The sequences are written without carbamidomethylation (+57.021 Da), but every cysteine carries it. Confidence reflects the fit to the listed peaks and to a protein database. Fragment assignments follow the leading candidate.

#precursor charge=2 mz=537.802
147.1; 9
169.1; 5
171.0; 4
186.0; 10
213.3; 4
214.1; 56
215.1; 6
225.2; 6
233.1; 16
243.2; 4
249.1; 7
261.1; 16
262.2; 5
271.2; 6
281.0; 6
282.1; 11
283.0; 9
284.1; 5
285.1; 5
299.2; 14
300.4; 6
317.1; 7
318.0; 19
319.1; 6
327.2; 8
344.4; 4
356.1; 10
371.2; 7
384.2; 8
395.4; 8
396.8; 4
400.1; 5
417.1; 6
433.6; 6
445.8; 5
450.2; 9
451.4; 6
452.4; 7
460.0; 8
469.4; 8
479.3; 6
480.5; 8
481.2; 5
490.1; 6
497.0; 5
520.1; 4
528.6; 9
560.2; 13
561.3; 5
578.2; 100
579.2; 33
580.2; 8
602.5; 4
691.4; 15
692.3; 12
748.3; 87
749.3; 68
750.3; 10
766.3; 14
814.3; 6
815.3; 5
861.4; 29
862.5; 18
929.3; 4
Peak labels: y1 +K (147.1), y3 +GG (261.1), y4 +G (318.0), y5 +Y (481.2), y6 +P (578.2), y7 +L (691.4), y8 +G (748.3), y9 +L (861.4), b3 +GGV (214.1), b4 +L (327.2), b5 +G (384.2), b9 (814.3), y3-H2O (243.2), y6-H2O (560.2), b6-H2O (479.3), a4 (299.2), a5 (356.1), a3 or y2-H2O (186.0), parent-H2O(2+) (528.6), y6-H2O+i (561.3), y6+i (579.2), y9+i (862.5)
Candidate: GGVLGLPYGGGK (almost certain, 99%)
From protein: Glutamate dehydrogenase (gluD, D6GU59)
Protein positions: 95-106
Order not fixed by the main ion series: G1-V3

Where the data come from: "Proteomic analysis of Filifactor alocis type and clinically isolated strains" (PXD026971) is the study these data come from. In terms of species, the sample is from Filifactor alocis. Plate-grown cells (FAA, anaerobic, 3 days) suspended in PBS, digested with PreOmics iST kit; nano-LC C18 (EASY-Spray) 110 min gradient, Orbitrap Fusion DDA, HCD ion trap MS/MS; pooled reference sample for Progenesis label-free quantification. Conditions of this sample: material: cells; medium: fastidious anaerobe agar; time: 3 days; extract: tryptic digest (PreOmics iST). Digestion was done with trypsin. The spectra come from Orbitrap Fusion, and fragmentation was by HCD. MS2 resolution: low (0.5 m/z tolerance).